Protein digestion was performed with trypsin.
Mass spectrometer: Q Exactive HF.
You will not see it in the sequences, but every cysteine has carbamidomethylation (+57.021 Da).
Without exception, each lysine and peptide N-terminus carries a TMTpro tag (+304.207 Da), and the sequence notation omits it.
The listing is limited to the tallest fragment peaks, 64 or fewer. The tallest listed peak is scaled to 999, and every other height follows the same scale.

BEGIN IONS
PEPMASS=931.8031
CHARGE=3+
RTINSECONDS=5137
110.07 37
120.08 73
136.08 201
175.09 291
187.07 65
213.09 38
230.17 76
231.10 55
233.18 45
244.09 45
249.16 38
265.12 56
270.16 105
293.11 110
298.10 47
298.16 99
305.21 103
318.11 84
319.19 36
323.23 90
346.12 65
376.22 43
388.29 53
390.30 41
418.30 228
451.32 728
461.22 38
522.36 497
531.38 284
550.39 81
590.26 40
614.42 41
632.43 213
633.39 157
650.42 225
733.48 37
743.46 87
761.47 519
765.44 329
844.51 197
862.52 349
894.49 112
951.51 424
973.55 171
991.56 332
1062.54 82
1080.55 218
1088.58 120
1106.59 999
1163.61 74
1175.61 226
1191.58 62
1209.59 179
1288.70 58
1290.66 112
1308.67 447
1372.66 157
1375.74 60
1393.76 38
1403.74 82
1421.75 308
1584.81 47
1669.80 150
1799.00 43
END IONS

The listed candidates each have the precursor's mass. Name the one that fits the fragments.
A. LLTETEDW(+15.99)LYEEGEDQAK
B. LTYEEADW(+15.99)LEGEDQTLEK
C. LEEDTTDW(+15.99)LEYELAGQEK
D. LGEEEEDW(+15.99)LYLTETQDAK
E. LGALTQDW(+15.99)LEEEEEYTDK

Answer: A
For the b and y ions, the match counts are 19 for A, 2 for B, 3 for C, 5 for D and 2 for E.

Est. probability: 0.90
Fragment ions:
451.32: y1
522.36: y2
650.42: y3
765.44: y4
894.49: y5
951.51: y6
1080.55: y7
1209.59: y8
1372.66: y9
418.30: b1
531.38: b2
632.43: b3
761.47: b4
862.52: b5
991.56: b6
1106.59: b7
1308.67: b8
1421.75: b9
1584.81: b10
633.39: y3-NH3
1062.54: y7-H2O
1191.58: y8-H2O
1669.80: y11-H2O
614.42: b3-H2O
743.46: b4-H2O
844.51: b5-H2O
973.55: b6-H2O
1088.58: b7-H2O
1290.66: b8-H2O
1403.74: b9-H2O
390.30: a1
733.48: a4
1393.76: a9
187.07: internal-EG
213.09: internal-TE-H2O
231.10: internal-TE
244.09: internal-DQ
265.12: internal-YE-CO
293.11: internal-YE
318.11: internal-DW(+15.99)
346.12: internal-TED
136.08: imm. Y
305.21: whole tag